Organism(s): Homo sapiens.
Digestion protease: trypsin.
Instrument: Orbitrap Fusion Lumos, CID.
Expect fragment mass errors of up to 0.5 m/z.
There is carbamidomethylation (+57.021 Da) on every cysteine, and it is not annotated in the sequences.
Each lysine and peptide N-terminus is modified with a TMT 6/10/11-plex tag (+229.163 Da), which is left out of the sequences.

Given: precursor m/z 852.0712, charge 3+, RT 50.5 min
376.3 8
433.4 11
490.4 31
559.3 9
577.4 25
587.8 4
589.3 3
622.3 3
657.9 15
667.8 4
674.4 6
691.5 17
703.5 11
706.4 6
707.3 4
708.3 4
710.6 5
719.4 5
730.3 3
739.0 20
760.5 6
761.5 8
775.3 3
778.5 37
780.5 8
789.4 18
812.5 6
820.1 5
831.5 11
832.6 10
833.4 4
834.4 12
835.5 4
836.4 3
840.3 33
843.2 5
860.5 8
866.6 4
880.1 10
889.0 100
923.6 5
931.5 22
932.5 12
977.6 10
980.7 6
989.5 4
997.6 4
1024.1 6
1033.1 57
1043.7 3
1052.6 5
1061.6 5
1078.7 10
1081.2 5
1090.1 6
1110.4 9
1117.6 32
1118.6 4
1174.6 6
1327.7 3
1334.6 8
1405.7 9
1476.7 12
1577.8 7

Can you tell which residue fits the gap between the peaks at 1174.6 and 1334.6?
Gap 160.0: cysteine (C) with carbamidomethylation, residue mass 160.0.

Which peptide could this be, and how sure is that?
NDNGTEAWGCAATQASNSGGK [confident, 99%]

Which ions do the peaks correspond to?
376.3 (y_1) | 433.4 (y_2) | 490.4 (y_3) | 577.4 (y_4) | 691.5 (y_5) | 778.5 (y_6) | 977.6 (y_8) | 1078.7 (y_9) | 719.4 (y_13^2+) | 812.5 (y_14^2+) | 860.5 (b_6) | 931.5 (b_7) | 1117.6 (b_8) | 1174.6 (b_9) | 1334.6 (b_10) | 667.8 (b_10^2+) | 1405.7 (b_11) | 1476.7 (b_12) | 739.0 (b_12^2+) | 1577.8 (b_13) | 789.4 (b_13^2+) | 889.0 (b_15^2+) | 989.5 (b_17^2+) | 1033.1 (b_18^2+) | 1090.1 (b_20^2+) | 674.4 (y_5-NH3) | 760.5 (y_6-H2O) | 761.5 (y_6-NH3) | 831.5 (y_7-H2O) | 780.5 (b_13-H2O^2+) | 880.1 (b_15-H2O^2+) | 923.6 (b_16-H2O^2+) | 980.7 (b_17-H2O^2+) | 1024.1 (b_18-H2O^2+) | 1052.6 (b_19-H2O^2+) | 1081.2 (b_20-H2O^2+) | 559.3 (b_8^2+ or y_4-H2O) | 703.5 (b_11^2+ or a_5) | 1118.6 (b_8 isotope)

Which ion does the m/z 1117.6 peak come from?
mz=1117.6; ion=b_8; description=the first 8 residues (NDNGTEAW), charge 1+

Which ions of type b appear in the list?
b6, b7, b8, b9, b10, b11, b12, b13, b15, b17, b18 and b20.

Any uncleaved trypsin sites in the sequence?
No missed cleavages.